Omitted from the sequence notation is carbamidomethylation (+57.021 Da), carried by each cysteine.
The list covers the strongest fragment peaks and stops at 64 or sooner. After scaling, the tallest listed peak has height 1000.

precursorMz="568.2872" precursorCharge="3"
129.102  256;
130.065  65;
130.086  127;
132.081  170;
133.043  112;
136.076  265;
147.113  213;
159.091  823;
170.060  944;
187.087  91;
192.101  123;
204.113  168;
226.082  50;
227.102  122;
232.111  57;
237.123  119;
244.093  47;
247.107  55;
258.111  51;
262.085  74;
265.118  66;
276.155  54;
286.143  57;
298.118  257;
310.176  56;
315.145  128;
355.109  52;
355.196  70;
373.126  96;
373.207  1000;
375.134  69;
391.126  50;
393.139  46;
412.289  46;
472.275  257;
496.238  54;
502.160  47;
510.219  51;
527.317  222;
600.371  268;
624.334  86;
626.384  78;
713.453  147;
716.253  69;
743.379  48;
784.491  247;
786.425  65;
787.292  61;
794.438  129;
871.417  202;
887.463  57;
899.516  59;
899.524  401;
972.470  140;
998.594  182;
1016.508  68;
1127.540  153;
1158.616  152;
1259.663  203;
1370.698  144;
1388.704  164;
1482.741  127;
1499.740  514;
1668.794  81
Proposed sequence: WQETCVDAIKVPEK
P(correct): 99%
Mods: only the fixed ones | Chemical formula: C75H119N19O24S | Intensity explained: 55% | Bonds covered: 12 of 13 | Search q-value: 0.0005 | Order not shown by the fragments: W1-Q2
Ion assignments: 129.102 = y1-H2O, 130.086 = y1-NH3, 133.043 = immonium C(cam), 147.113 = y1, 159.091 = immonium W, 227.102 = int PE, 262.085 = int TC, 276.155 = y2, 298.118 = b2-NH3, 315.145 = b2, 355.196 = y3-H2O, 373.207 = y3, 375.134 = int CVD, 391.126 = int ETC, 412.289 = int AIKV, 472.275 = y4, 600.371 = y5, 713.453 = y6, 784.491 = y7, 899.516 = y8, 998.594 = y9, 1158.616 = y10, 1259.663 = y11, 1370.698 = y12-H2O, 1388.704 = y12, 1499.740 = y13-NH3

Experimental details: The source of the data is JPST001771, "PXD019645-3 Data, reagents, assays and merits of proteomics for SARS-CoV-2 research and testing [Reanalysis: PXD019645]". Conditions of this sample: material: cells. Enzymatic digestion was performed using trypsin. Instrument | Orbitrap Fusion Lumos.